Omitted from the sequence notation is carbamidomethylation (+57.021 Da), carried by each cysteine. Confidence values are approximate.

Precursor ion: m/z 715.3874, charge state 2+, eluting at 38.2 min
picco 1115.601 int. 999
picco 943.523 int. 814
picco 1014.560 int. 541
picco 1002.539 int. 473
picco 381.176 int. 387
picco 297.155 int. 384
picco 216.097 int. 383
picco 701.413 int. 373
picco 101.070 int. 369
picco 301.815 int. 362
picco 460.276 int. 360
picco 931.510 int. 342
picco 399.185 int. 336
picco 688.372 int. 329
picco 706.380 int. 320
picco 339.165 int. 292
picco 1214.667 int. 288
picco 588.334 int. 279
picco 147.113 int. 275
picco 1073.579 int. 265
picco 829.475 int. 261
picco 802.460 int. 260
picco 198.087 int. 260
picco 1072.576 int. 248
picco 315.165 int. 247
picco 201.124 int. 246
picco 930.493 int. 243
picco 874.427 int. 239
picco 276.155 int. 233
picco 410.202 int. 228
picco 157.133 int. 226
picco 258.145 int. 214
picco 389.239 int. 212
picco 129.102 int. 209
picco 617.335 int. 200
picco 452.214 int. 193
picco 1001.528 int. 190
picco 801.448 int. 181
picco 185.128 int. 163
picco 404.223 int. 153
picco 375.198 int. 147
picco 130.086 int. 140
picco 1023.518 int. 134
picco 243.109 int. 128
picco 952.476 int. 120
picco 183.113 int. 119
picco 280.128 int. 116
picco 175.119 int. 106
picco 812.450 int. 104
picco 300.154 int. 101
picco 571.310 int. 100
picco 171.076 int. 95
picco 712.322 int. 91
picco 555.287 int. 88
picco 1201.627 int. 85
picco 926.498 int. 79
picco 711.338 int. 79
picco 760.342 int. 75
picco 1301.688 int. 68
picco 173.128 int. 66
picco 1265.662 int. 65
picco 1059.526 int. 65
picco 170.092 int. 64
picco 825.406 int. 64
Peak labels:
y1 +K	147.113
y2 +E	276.155
y3 +L	389.239
y4 +A	460.276
y5 +Q	588.334
y6 +L	701.413
y7 +Q	829.475
y8 +N	943.523
y9 +A	1014.560
y10 +T	1115.601
y11 +V	1214.667
b2 +QS	216.097
b3 +V	315.165
y1-H2O	129.102
y1-NH3	130.086
y2-H2O	258.145
y5-NH3	571.310
y7-NH3	812.450
y8-NH3	926.498
b2-H2O	198.087
b3-H2O	297.155
b4-NH3	399.185
b7-H2O	711.338
b7-NH3	712.322
b8-NH3	825.406
b9-H2O	952.476
b10-H2O	1023.518
a1	101.070
p-H2O²⁺	706.380
internal AL-CO	157.133
internal VT-CO	173.128
internal VT-H2O	183.113
internal AL	185.128
internal VT	201.124
internal NQ	243.109
Leading candidate: QSVTANQLQALEK
Assignment confidence: 99%
Modifications: none
Formula: C60H104N18O22
Calculated monoisotopic mass: 1428.7573 Da
Precursor mass error: +2.1 ppm
Cleavages seen: 11 of 12
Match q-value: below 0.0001
From protein: Uncharacterized protein (SMACR_06600, A0A8S8ZTU3)
Position in protein: 618-630
Observed mass: 1428.760 Da
Order not shown by the fragments: Q1-S2
Looks chimeric with: EVQAAELANVTQR, charge 2, m/z 714.88; its peaks: y1 175.119, y3 404.223, y5 617.335, y6 688.372, y8 930.493, y9 1001.528, y10 1072.576

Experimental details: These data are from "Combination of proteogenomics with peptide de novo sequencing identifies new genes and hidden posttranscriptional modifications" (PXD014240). Sample species: Sordaria macrospora. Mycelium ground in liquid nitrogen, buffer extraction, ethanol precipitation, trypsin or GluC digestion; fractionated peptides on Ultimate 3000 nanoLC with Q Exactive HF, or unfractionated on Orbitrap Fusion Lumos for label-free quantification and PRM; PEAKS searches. Sample conditions: strain: R19027 (wild type); genotype: wild type; genome: PRJNA391581; material: mycelium; time: 7 days; medium: BMM liquid medium; method: trypsin digestion, pH 8. The peptides result from digestion with trypsin.